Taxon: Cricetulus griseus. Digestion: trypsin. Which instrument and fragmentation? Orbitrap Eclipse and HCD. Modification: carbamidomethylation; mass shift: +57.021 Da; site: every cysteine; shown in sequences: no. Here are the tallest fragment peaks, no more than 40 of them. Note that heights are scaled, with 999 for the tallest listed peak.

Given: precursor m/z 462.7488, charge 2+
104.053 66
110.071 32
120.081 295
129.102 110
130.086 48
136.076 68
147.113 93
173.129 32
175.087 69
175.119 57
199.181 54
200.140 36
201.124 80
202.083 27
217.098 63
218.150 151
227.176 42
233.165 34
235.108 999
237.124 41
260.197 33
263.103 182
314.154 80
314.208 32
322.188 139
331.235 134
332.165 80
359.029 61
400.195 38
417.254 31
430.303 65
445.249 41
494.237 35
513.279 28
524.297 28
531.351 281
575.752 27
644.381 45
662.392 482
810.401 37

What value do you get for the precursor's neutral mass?
The calculation (m/z − 1.00728) × 2 returns 923.483 Da.

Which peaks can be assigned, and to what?
y1 147.113, y2 218.150, y3 331.235, y4 430.303, y5 531.351, y6 662.392, b2 263.103, y1-18 129.102, y1-17 130.086, y2-18 200.140, y2-17 201.124, y3-17 314.208, y6-18 644.381, a2 235.108, int. MTV-18 314.154, int. MTV 332.165, int. MTVI 445.249, immonium M 104.053, immonium F 120.081

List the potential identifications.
{"DFMTVIAK": 0.99}

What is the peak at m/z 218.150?
The ion y2 accounts for m/z 218.150: the last 2 residues (AK), charge 1+.